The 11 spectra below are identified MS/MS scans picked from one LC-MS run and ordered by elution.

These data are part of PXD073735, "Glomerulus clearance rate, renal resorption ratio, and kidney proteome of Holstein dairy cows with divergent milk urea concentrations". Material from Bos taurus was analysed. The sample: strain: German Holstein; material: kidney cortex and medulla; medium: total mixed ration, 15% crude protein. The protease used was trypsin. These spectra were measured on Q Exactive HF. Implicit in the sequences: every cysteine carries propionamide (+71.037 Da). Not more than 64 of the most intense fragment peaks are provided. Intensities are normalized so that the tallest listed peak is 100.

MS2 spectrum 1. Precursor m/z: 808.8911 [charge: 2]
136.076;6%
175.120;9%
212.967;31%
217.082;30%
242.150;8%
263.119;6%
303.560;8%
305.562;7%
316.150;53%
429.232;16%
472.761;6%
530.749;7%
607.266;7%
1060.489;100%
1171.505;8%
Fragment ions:
  1060.489 y10
  316.150 b3
  217.082 b2
  429.232 b4
  175.120 y1
  242.150 internal-LQ
  530.749 y10++
  607.266 y5
Shortlist:
* SEVLQPGAEVTTDDR (confidence 90%)
From protein: SEC24 homolog C, COPII coat complex component (SEC24C, E1BIU0)
Species: Bos taurus
Order taken from the database: S1-E2, P6-V10, T11-D14

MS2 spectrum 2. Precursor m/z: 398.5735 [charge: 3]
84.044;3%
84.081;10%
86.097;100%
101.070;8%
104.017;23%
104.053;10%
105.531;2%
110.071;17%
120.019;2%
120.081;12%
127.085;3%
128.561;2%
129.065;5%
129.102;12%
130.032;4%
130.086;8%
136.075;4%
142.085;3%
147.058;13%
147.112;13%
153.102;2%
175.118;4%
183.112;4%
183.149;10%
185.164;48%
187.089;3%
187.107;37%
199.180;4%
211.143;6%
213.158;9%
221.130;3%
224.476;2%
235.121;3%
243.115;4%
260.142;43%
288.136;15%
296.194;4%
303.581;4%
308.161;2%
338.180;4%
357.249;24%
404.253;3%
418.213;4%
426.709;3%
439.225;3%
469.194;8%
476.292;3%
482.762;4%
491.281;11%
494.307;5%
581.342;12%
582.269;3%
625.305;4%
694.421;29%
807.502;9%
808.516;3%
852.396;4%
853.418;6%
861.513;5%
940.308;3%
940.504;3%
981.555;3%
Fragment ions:
  86.097 immonium L/I
  185.164 a2
  260.142 internal-IC-CO
  694.421 y6
  357.249 y3
  110.071 immonium H
  288.136 internal-IC
  147.112 y1
  581.342 y5
  129.102 y1-H2O
  491.281 y8++
  183.149 internal-PI-CO
  84.081 immonium K-NH3
  213.158 b2
  807.502 y7
  130.086 y1-NH3
  211.143 internal-PI
  494.307 y4
  482.762 y8-NH3++
  338.180 internal-LSH
  235.121 internal-HP
  981.555 y8
  404.253 y7++
Shortlist:
* VICILSHPIK (confidence 99%)
From protein: Rab GDP dissociation inhibitor beta (GDI2, P50397)
Species: Bos taurus
Order taken from the database: V1-I2, P8-I9

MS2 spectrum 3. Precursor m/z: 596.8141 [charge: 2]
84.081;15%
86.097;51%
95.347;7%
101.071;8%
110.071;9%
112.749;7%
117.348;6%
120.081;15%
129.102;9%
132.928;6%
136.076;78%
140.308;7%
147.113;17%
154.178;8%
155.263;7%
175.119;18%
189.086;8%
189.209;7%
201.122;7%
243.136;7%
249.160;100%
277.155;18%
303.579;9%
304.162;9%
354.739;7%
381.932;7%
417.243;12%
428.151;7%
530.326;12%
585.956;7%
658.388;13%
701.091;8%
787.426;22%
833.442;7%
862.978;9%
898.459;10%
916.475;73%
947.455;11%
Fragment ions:
  249.160 a2
  136.076 immonium Y
  916.475 y7
  86.097 immonium L/I
  787.426 y6
  277.155 b2
  175.119 y1
  658.388 y5
  417.243 y3
  530.326 y4
  898.459 y7-H2O
  304.162 y2
  101.071 immonium Q
  243.136 internal-IE
Shortlist:
* YIEEQLLER (confidence 99%)
From protein: ADP-ribosylation factor-like protein 2-binding protein (ARL2BP, Q32PC9)
Species: Bos taurus
Order taken from the database: Y1-I2

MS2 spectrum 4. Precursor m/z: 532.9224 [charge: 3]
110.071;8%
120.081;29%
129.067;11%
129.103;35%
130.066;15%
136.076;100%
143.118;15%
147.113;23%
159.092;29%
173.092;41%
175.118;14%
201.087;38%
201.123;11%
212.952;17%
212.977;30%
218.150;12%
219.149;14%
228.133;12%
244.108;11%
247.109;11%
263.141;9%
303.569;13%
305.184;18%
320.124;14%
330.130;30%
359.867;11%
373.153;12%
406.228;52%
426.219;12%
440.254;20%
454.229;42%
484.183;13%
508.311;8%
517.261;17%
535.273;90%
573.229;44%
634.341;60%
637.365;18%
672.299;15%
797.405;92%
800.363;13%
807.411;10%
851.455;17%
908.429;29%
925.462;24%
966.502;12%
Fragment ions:
  136.076 immonium Y
  797.405 y7
  535.273 y5
  634.341 y6
  406.228 y4
  573.229 b5
  454.229 y8-H2O++
  173.092 a2
  201.087 b2
  129.103 y1-H2O
  330.130 b3
  159.092 immonium W
  908.429 y8-NH3
  925.462 y8
  147.113 y1
  305.184 y3
  517.261 y5-H2O
  672.299 b6
  800.363 b7
  218.150 y2
  228.133 internal-VQ
  373.153 internal-EWG
  201.123 y2-NH3
  244.108 internal-WG
  263.141 internal-YV
Shortlist:
* AEEWGVQYVETSAK (confidence 99%)
From protein: small monomeric GTPase (RALB, F6PWS3)
Species: Bos taurus
Order taken from the database: A1-E2, W4-G5

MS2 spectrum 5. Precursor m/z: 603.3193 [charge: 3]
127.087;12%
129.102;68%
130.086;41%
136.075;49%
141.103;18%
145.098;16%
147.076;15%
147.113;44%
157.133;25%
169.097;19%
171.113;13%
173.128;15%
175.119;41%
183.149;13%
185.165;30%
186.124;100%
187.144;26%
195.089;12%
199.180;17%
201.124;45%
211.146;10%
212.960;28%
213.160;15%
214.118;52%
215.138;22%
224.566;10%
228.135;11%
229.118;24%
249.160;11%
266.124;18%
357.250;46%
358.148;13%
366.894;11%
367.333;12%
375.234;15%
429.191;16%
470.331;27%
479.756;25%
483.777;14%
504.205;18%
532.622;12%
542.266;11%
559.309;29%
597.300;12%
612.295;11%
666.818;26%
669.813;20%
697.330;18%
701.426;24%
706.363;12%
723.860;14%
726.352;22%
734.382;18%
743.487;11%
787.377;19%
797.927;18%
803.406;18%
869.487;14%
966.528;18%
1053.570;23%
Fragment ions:
  186.124 a2
  129.102 y1-H2O
  214.118 b2
  136.075 immonium Y
  357.250 y3
  147.113 y1
  130.086 y1-NH3
  470.331 y4
  1053.570 y9
  726.352 b13++
  669.813 b12++
  797.927 y14++
  266.124 internal-AGH
  966.528 y8
  483.777 y8++
  869.487 y7
  358.148 internal-GHY
  228.135 internal-VAG
  612.295 b11++
Shortlist:
* NVAGHYISPFHDIPLK (confidence 99%)
From protein: inorganic diphosphatase (PPA2, A0A3Q1LXA8)
Species: Bos taurus
Order taken from the database: N1-V2, A3-I7, F10-H11, P14-L15

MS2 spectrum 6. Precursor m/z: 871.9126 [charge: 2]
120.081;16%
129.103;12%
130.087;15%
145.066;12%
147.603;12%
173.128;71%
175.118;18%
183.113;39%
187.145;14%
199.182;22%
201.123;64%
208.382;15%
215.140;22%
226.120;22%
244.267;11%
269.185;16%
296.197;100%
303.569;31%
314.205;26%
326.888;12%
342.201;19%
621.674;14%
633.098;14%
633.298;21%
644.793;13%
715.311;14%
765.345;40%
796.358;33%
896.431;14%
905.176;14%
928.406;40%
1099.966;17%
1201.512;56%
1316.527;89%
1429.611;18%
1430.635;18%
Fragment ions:
  296.197 b3-H2O
  1316.527 y11
  173.128 a2
  201.123 b2
  1201.512 y10
  765.345 y6
  928.406 y7
  183.113 b2-H2O
  314.205 b3
  215.140 internal-TL
  342.201 internal-LLD
  1429.611 y12
  130.087 y1-NH3
  187.145 internal-TL-CO
  715.311 y12++
  129.103 y1-H2O
Shortlist:
* VTLLDGSEYSCDLEK (confidence 90%)
From protein: Protein 4.1 (EPB41L2, A0A3Q1LWK1)
Species: Bos taurus
Order taken from the database: V1-T2, G6-E8, S10-K15

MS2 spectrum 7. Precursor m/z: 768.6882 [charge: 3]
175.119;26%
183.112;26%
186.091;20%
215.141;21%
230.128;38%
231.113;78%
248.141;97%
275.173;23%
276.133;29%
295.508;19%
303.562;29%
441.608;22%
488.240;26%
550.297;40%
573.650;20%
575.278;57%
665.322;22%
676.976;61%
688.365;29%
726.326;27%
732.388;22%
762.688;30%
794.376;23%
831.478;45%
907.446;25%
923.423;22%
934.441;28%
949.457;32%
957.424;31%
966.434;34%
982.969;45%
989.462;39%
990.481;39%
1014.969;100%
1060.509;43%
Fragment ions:
  1014.969 y17++
  248.141 a2
  676.976 y17+++
  550.297 y5
  990.481 y9-CH4SO
  966.434 y16++
  957.424 y16-H2O++
  762.688 prec-H2O+++
  276.133 b2
  934.441 y16-CH4SO++
  907.446 y8
  275.173 y2
  794.376 y7
  665.322 y6
Shortlist:
* QFPSQEEFKEM(ox)IEDAGFQK (confidence 90%)
From protein: 2-methoxy-6-polyprenyl-1,4-benzoquinol methylase, mitochondrial (COQ5, Q0P5A2)
Species: Bos taurus
Order taken from the database: Q1-F2, S4-M11, A15-F17, Q18-K19

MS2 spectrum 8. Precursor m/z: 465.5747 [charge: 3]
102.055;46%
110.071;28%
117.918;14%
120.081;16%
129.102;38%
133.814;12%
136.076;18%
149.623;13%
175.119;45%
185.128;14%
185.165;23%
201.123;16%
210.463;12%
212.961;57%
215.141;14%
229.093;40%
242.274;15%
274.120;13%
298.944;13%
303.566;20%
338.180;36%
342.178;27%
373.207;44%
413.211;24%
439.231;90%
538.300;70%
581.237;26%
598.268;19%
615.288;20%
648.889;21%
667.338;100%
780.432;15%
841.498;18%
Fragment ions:
  667.338 y5
  439.231 y3
  538.300 y4
  102.055 immonium E
  175.119 y1
  229.093 b2
  338.180 y2
  342.178 b3
  413.211 b4
  615.288 b6
  598.268 b6-NH3
  136.076 immonium Y
  201.123 internal-VT
  780.432 y6
  185.128 internal-IA
Shortlist:
* NNIAMALEVTYR (confidence 99%)
Order taken from the database: M5-A6

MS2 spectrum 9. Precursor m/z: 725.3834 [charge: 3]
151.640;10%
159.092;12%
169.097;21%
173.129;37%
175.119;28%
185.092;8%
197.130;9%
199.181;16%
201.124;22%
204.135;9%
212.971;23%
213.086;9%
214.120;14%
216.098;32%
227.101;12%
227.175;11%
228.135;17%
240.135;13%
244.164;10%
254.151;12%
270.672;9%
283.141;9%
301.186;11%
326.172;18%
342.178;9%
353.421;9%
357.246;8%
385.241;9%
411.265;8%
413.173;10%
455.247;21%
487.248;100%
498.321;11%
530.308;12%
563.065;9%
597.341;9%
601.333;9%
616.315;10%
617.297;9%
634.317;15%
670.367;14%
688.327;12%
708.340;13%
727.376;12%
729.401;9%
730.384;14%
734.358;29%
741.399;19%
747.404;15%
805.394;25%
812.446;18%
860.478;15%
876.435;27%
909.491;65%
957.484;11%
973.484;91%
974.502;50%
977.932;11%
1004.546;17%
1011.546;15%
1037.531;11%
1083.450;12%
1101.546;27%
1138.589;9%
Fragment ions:
  487.248 y10++
  973.484 y10
  909.491 y10-CH4SO
  216.098 b2
  734.358 y7
  175.119 y1
  1101.546 y12
  876.435 y9
  805.394 y8
  455.247 y10-CH4SO++
  741.399 y8-CH4SO
  228.135 internal-VGA
  634.317 b6
  747.404 b7
  860.478 b8
  730.384 b7-NH3
  240.135 internal-APA
  530.308 y5
  616.315 b6-H2O
  729.401 b7-H2O
  385.241 internal-SLAI
  617.297 b6-NH3
  342.178 internal-NVGA
Shortlist:
* TNFSLAILNVGAPAAGM(ox)NAAVR (confidence 99%)
From protein: ATP-dependent 6-phosphofructokinase, liver type (PFKL, A1A4J1)
Species: Bos taurus
Order taken from the database: T1-N2, F3-A6, N9-V10, G11-A12, G16-M17, N18-V21

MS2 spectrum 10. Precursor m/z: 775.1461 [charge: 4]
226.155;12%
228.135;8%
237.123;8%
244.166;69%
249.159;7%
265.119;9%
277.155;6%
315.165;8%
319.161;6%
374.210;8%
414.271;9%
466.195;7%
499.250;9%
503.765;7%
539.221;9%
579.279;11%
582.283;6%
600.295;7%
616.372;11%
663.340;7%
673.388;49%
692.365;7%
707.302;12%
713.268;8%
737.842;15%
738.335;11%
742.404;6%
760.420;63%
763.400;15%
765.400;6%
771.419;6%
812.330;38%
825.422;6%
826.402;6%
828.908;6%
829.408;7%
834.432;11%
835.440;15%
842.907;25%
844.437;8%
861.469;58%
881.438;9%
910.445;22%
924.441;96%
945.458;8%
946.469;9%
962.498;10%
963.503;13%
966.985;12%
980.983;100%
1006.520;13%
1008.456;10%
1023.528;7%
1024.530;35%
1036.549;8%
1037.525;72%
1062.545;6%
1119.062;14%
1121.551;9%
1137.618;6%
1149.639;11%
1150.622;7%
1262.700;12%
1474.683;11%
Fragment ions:
  980.983 b17++
  924.441 b16++
  1037.525 b18++
  244.166 y2
  760.420 y8
  861.469 y9
  673.388 y7
  812.330 b7
  1024.530 y10
  842.907 b15++
  737.842 b13++
  1119.062 b19++
  1006.520 y10-H2O
  226.155 y2-H2O
  616.372 y6
  1474.683 b13
  1008.456 b9
  265.119 internal-YT
  414.271 y4
  1121.551 b10
  539.221 b5
  374.210 internal-PLY
  1036.549 y19-H2O++
  237.123 internal-YT-CO
  713.268 b6
  844.437 y9-NH3
  249.159 y5-H2O++
  503.765 y10-H2O++
  742.404 y8-H2O
  277.155 internal-LY
  1137.618 y11
Shortlist:
* AQSHDCVPVLSEHPLYILYTSGTTGLPK (confidence 99%)
From protein: Acyl-CoA synthetase short-chain family member 3, mitochondrial (ACSS3, A7MB45)
Species: Bos taurus
Order taken from the database: A1-D5, P8-V9, S11-H13, P14-L15, G25-L26, P27-K28
Probably co-isolated: SINPDEAVAYGAAVQAAILM(ox)GDK/3 at m/z 774.05, with b3 315.165, y3 319.161, y4 466.195, y5 579.279, y6 692.365, y7 763.400, y9 962.498

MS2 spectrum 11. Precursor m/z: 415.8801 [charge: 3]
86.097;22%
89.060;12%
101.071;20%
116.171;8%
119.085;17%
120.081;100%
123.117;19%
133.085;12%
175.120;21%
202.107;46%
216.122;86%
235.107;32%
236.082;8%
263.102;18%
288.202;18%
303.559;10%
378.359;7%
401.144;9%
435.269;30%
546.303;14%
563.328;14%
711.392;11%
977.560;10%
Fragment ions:
  120.081 immonium F
  235.107 a2
  435.269 y3
  86.097 immonium L/I
  175.120 y1
  101.071 immonium Q
  263.102 b2
  288.202 y2
  563.328 y4
  546.303 y4-NH3
Shortlist:
* DFSSVFQFLR (confidence 99%)
From protein: 3-hydroxyisobutyrate dehydrogenase, mitochondrial (HIBADH, Q2HJD7)
Species: Bos taurus
Order taken from the database: D1-F2, S3-F6